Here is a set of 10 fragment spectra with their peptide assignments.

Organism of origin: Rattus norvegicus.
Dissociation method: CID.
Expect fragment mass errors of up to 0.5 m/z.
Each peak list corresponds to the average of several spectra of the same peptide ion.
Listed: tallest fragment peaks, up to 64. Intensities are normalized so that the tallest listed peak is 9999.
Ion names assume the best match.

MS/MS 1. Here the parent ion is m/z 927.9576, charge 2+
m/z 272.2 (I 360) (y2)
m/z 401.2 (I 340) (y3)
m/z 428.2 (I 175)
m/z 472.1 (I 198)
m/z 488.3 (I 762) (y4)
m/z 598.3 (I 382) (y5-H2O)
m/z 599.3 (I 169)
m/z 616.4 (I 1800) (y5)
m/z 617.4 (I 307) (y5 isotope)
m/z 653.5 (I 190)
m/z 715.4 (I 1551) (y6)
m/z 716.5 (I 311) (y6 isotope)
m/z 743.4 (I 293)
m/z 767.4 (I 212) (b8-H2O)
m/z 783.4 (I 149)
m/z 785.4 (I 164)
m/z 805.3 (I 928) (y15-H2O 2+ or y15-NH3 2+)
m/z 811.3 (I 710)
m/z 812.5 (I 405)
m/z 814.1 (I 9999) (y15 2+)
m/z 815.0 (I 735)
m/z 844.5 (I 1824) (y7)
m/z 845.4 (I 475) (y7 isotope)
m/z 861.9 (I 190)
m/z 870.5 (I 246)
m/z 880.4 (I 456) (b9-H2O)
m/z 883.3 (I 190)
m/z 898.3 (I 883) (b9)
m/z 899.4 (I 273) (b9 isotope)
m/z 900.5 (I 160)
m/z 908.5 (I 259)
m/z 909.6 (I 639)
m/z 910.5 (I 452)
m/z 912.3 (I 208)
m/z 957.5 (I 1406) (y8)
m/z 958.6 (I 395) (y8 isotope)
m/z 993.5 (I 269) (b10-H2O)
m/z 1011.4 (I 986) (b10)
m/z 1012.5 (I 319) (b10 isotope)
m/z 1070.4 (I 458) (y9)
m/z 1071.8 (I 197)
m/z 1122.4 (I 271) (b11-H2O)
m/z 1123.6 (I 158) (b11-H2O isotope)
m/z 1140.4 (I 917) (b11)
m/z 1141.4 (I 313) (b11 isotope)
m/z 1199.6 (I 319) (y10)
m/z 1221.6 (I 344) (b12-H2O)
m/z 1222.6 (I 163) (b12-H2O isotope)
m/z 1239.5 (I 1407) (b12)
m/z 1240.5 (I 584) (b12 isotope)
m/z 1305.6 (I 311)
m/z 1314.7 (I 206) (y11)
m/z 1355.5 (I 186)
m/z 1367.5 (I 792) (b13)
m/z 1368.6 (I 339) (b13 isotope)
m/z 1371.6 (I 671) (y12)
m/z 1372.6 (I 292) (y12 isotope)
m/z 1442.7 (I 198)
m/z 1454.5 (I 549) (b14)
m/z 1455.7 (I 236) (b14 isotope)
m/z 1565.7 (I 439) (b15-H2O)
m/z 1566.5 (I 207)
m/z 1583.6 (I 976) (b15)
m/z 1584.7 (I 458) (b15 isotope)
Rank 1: DLPSAGDEILEVQSEPR
Reliability: 99%
Mods: none

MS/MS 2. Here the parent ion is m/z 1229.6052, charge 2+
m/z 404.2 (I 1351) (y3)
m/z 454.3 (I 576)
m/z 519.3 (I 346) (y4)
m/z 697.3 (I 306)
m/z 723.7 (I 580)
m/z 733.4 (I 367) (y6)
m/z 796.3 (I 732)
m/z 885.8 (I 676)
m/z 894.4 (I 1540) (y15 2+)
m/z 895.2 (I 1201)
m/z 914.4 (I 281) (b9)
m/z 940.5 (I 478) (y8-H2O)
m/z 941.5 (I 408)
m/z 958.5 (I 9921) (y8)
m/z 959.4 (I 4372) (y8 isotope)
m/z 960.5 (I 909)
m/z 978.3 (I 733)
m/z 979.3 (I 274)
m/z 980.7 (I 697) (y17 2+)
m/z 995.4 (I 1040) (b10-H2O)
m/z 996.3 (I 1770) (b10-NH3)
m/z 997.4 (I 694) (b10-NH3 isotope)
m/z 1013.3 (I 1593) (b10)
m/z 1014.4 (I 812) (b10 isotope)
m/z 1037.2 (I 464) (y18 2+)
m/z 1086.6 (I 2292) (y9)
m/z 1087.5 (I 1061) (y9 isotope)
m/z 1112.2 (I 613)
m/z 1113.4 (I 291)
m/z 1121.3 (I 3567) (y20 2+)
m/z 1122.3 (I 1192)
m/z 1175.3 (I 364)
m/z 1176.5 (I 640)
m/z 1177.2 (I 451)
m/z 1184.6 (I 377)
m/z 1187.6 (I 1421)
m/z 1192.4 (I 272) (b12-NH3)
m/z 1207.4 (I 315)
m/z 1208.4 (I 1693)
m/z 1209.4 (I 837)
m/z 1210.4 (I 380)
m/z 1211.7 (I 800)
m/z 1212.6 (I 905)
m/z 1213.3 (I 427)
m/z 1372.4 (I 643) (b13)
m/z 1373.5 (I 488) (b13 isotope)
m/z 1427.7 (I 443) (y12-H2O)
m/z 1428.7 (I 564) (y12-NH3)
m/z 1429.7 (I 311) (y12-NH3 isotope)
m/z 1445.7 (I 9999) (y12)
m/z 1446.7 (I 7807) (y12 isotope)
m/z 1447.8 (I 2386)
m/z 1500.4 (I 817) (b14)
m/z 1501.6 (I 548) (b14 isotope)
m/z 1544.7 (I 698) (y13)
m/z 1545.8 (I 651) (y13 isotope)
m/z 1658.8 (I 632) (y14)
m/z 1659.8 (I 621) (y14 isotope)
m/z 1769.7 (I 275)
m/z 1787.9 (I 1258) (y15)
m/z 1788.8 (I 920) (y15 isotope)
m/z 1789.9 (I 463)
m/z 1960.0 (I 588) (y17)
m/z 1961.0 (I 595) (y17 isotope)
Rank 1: GC[Carbamidomethyl]PALGDENVPVYKPQTLDTQR
Reliability: 99%
Mods: carbamidomethylation on C2

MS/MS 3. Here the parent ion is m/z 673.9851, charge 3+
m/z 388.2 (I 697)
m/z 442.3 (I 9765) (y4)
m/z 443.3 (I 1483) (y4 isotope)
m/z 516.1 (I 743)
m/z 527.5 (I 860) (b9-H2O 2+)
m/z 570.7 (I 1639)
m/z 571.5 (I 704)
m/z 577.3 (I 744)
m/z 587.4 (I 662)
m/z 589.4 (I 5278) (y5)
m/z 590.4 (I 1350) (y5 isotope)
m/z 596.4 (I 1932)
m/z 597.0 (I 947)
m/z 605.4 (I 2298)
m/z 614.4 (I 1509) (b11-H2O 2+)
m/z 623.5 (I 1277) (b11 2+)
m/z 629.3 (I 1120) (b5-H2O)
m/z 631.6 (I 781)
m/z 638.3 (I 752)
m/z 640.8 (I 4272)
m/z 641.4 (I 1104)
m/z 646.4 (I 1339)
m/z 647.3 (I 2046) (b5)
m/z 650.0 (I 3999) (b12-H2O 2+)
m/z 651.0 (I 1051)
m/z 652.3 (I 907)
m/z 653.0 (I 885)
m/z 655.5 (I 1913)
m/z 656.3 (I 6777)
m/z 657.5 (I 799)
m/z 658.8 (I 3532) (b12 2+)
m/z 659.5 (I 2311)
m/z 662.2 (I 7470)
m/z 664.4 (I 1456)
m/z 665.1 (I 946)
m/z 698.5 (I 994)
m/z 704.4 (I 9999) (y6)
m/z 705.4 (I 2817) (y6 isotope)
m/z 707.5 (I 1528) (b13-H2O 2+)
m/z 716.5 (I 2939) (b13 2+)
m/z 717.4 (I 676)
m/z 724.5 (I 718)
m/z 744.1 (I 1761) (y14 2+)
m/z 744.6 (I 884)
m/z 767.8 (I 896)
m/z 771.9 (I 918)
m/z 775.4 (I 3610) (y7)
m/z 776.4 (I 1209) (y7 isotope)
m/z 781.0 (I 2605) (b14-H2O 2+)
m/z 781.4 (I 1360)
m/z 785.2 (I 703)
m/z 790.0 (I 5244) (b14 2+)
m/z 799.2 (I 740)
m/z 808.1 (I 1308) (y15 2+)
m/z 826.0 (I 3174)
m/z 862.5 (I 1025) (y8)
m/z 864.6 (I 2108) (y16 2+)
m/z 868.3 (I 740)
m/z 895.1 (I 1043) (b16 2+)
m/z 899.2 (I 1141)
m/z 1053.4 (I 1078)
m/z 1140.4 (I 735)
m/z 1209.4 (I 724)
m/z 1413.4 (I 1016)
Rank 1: EYLQIHDGDSSADFPLGR
Reliability: 99%
Mods: none

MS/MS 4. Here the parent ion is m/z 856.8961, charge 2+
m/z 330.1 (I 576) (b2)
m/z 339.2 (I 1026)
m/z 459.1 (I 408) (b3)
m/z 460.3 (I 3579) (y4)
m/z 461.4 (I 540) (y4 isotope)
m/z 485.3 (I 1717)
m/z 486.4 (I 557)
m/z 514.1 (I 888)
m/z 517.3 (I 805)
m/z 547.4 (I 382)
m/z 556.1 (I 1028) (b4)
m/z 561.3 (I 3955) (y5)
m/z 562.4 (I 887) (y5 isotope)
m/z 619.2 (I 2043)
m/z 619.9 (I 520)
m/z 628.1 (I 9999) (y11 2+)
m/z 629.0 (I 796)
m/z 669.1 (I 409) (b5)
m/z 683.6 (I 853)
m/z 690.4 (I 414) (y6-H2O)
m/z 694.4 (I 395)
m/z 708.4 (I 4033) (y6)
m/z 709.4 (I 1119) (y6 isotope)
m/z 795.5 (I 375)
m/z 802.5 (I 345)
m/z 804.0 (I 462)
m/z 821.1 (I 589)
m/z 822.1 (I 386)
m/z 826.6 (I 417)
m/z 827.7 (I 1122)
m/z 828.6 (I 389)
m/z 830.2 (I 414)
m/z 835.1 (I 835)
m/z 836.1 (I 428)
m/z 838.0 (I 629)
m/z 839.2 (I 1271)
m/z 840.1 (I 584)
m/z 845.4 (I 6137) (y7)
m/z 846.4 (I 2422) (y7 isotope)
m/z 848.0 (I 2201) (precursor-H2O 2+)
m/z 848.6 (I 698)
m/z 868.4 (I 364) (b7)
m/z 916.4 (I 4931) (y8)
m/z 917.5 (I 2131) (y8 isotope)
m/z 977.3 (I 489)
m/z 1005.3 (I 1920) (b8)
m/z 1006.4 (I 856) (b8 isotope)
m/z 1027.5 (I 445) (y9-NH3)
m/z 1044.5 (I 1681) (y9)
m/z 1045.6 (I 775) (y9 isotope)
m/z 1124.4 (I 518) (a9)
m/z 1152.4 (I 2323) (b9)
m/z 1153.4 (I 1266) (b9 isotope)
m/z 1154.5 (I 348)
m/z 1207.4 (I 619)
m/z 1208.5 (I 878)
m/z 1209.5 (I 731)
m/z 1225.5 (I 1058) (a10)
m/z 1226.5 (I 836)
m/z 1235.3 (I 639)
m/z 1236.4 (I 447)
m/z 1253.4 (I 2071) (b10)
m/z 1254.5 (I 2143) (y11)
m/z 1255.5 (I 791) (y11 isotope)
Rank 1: C[Pyro-carbamidomethyl]WEPLQAHFTPTSR
Reliability: 99%
Mods: cyclised carbamidomethylation on C1

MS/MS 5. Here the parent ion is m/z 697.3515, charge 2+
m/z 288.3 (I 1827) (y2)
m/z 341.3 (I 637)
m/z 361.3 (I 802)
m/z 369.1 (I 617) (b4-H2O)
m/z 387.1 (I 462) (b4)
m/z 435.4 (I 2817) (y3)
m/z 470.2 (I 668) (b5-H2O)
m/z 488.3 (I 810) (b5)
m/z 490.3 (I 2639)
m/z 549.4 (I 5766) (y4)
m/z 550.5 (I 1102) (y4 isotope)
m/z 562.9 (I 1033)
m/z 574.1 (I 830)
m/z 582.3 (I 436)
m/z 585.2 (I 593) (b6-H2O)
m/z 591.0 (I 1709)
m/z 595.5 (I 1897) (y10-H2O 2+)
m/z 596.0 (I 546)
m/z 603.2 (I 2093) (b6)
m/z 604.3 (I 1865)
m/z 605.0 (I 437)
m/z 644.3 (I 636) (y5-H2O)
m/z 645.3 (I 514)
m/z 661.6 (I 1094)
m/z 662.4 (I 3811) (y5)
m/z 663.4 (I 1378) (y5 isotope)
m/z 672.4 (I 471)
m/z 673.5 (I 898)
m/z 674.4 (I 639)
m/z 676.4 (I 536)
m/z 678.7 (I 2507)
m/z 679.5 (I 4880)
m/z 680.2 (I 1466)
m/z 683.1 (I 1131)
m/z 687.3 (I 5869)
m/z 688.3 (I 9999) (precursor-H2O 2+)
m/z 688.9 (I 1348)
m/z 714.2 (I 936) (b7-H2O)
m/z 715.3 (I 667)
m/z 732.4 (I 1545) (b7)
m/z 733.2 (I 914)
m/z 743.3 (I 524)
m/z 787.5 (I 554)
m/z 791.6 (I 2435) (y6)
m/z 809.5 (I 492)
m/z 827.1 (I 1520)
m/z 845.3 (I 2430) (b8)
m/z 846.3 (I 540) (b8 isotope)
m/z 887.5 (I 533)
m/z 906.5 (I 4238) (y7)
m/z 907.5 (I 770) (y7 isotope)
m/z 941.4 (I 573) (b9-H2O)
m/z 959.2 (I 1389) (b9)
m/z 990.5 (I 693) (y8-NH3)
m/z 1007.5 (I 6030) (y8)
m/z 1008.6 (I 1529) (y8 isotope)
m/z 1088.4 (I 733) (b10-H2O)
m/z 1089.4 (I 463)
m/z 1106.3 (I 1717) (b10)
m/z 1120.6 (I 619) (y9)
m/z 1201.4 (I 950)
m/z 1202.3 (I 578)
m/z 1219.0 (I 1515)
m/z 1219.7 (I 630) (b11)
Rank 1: ADSLTDEINFLR
Reliability: 99%
Mods: none

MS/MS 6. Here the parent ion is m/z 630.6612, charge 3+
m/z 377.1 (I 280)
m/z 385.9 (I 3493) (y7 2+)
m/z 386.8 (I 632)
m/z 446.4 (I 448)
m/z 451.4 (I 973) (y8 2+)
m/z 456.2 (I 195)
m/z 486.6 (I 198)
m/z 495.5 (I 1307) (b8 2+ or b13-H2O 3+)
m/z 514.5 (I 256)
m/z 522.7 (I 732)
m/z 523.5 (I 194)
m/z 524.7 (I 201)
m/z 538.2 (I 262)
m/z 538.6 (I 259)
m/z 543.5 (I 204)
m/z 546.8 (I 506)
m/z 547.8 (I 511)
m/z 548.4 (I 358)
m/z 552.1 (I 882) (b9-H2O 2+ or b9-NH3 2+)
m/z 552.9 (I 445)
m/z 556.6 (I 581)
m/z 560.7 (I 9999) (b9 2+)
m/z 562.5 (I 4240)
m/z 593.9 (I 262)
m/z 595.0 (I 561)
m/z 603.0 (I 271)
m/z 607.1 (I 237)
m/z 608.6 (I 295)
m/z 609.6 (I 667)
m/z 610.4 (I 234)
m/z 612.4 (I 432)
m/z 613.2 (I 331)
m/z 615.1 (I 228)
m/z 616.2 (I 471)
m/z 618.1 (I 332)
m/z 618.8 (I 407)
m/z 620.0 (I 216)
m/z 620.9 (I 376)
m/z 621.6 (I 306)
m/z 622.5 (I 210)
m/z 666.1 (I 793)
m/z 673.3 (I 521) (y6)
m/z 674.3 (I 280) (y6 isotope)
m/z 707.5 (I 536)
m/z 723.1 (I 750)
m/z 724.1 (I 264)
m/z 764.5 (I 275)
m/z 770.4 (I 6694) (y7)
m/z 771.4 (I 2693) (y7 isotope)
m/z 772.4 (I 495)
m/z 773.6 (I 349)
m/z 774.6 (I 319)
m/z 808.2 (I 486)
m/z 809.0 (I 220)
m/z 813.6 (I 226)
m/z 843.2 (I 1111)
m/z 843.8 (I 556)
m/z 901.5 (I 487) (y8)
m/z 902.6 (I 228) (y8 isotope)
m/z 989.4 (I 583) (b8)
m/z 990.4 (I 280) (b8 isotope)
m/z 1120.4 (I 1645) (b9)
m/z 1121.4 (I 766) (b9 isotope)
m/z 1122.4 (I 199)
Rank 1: FKHENYGLMPLNGTLR
Reliability: 90%
Mods: none

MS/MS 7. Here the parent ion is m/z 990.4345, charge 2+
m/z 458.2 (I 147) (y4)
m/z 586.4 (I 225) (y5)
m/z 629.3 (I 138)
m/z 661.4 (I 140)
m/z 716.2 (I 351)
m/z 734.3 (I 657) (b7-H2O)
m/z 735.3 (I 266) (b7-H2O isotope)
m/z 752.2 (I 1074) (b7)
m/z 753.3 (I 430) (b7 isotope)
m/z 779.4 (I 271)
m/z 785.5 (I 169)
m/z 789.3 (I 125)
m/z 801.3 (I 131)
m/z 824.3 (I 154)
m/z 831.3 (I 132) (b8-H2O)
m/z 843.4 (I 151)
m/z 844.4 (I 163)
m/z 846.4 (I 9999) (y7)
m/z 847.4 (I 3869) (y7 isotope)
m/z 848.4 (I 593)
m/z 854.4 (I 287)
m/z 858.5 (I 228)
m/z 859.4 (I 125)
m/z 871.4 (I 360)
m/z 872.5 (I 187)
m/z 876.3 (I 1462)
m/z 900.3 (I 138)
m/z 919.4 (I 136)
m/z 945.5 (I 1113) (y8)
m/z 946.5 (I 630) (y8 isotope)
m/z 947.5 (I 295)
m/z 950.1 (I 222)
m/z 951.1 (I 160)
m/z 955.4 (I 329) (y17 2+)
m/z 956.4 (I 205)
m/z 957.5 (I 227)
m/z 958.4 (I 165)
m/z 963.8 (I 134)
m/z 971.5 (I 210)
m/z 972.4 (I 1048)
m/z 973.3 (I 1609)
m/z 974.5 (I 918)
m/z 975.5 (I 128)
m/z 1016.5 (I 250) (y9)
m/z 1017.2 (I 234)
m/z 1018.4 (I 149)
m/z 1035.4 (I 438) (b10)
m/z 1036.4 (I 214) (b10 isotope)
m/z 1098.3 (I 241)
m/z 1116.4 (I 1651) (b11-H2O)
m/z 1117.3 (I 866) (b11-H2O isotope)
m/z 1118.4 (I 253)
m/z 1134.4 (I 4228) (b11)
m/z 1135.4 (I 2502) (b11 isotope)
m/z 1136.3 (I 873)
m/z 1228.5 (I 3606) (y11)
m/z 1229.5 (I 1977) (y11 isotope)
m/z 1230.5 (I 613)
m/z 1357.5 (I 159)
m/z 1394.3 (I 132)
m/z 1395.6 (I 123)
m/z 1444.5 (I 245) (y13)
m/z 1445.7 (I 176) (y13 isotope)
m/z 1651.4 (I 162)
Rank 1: AFDSDSEPDAVPYQEGPR
Reliability: 99%
Mods: none

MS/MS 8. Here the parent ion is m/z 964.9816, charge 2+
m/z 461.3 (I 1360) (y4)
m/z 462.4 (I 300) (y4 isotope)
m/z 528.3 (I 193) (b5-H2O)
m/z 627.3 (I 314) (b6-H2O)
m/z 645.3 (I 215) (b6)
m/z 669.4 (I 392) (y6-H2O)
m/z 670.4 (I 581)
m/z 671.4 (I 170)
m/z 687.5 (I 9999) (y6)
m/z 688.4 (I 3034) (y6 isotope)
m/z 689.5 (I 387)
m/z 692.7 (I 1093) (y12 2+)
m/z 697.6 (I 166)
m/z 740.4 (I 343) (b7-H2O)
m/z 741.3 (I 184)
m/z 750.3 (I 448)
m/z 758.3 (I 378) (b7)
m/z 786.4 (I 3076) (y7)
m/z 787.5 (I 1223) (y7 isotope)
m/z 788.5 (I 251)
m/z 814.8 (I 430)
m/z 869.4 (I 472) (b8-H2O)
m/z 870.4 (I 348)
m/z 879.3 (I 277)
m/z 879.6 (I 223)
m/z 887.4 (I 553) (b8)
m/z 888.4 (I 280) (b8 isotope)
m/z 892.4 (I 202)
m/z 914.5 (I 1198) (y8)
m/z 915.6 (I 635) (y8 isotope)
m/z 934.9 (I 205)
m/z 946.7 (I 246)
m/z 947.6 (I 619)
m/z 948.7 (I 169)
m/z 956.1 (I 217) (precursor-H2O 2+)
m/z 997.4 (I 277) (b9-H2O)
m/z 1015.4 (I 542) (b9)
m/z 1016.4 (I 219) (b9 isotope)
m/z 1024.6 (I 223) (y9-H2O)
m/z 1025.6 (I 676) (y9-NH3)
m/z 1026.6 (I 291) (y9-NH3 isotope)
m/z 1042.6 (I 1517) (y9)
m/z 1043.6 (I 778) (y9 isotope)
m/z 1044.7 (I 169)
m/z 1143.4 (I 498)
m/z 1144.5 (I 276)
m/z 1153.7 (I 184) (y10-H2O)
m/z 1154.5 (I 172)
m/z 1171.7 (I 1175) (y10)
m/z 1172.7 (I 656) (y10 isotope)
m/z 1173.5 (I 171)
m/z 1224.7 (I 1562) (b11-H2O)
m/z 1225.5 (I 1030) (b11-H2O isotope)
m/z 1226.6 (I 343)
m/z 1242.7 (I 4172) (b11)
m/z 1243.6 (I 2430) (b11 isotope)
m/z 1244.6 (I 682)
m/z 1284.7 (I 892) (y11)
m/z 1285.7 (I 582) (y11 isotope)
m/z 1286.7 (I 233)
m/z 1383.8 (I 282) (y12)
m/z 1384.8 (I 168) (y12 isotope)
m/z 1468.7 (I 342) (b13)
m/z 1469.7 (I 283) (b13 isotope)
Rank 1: ATEEDVLEQKVPEATNR
Reliability: 99%
Mods: none

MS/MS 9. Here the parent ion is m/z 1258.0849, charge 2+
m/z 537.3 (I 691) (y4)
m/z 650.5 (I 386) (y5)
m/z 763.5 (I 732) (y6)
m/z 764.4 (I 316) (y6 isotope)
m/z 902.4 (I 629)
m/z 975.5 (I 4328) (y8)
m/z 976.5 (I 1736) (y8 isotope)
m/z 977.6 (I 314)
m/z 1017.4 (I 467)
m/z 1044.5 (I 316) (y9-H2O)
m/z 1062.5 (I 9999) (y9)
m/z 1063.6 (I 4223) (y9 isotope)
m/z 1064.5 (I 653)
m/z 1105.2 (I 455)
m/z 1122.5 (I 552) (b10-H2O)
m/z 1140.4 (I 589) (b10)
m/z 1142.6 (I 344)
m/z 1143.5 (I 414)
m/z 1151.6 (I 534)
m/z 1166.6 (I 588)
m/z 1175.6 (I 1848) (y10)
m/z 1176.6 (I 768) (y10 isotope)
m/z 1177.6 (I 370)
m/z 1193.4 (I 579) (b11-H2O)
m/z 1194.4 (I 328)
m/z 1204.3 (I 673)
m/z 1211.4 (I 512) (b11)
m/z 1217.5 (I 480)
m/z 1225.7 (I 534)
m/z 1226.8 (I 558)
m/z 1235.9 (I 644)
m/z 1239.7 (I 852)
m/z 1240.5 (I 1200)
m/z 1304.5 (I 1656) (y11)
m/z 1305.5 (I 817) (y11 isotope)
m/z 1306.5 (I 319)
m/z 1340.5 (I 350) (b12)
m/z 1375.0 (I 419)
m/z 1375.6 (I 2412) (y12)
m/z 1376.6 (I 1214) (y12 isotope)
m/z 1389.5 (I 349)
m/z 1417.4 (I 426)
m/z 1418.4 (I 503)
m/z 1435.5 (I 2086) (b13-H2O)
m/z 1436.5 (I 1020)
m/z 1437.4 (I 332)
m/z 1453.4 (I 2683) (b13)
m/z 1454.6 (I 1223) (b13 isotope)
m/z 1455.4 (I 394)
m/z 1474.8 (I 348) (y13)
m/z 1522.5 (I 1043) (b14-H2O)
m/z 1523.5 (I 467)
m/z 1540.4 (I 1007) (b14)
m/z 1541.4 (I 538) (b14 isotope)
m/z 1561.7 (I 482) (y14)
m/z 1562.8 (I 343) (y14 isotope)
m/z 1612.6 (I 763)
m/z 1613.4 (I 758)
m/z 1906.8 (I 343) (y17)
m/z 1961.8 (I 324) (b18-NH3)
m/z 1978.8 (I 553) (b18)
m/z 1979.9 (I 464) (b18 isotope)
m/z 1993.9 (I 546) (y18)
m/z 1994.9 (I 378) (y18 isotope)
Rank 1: C[Carbamidomethyl]M[Oxidation]TLSGC[Carbamidomethyl]QSVAEISPDLIQFSR
Reliability: 99%
Mods: carbamidomethylation on C1, oxidation on M2 and carbamidomethylation on C7

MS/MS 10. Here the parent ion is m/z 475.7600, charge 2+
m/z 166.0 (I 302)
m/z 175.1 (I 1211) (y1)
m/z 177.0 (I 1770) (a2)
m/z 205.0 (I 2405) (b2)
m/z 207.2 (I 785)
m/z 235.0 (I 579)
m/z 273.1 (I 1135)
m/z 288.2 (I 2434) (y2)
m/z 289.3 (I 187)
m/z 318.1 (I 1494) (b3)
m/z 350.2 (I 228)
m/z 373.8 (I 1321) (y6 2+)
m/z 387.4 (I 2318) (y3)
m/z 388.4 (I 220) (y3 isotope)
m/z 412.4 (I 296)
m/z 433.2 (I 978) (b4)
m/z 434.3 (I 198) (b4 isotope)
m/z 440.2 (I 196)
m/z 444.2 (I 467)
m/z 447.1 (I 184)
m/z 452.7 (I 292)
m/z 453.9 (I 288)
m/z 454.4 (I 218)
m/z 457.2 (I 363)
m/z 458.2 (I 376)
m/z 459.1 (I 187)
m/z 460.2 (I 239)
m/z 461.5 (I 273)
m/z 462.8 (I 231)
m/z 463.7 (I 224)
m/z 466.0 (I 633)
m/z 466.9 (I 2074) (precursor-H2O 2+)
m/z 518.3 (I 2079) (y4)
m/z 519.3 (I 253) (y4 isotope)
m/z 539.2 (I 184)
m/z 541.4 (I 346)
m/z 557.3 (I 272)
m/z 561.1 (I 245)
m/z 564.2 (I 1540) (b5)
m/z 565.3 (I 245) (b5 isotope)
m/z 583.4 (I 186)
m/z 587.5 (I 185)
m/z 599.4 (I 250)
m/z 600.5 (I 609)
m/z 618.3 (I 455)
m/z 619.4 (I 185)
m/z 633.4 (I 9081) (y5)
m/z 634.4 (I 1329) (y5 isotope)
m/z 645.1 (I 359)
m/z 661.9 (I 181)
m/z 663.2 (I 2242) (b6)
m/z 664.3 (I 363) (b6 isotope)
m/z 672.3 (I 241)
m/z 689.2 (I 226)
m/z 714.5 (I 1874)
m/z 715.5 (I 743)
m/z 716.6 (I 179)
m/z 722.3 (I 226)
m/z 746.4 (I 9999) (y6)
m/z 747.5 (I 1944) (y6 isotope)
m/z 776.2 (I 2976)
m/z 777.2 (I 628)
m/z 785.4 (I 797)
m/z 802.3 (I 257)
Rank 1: GFLDMVIR
Reliability: 99%
Mods: none